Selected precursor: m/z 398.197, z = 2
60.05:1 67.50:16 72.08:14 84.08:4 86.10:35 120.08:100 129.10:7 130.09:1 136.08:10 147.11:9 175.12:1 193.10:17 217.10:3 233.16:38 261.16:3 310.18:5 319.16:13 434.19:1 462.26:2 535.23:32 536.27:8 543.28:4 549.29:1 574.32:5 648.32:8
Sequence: FLTDGDK - 0.99
Theoretical neutral mass: 794.3810 Da; Protein's organism: Pseudomonas putida; Measured neutral mass: 794.379 Da; Order not shown by the fragments: G5-D6
Assigned peaks:
60.05 1 ?
67.50 16 ?
72.08 14 ?
84.08 4 Imm-K-NH3
86.10 35 Imm-L/I
120.08 100 Imm-F
129.10 7 y1-H2O
130.09 1 y1-NH3
136.08 10 ?
147.11 9 y1
175.12 1 ?
193.10 17 ?
217.10 3 ?
233.16 38 a2
261.16 3 b2
310.18 5 ?
319.16 13 y3
434.19 1 y4
462.26 2 ?
535.23 32 y5
536.27 8 ?
543.28 4 ?
549.29 1 ?
574.32 5 ?
648.32 8 y6

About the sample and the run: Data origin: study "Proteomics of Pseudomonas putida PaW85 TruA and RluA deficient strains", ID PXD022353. The sample under study is from Pseudomonas putida KT2440. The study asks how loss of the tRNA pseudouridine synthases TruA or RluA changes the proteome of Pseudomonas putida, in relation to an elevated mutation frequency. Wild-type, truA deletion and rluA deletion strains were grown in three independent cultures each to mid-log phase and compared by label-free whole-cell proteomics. Recorded for this sample: strain: PaW85 (KT2440 isogenic); material: whole cells; genotype: wild type; medium: M9 glucose + casamino acids; time: mid-log phase. Peptides were produced with trypsin as the protease. Instrument | LTQ Orbitrap XL.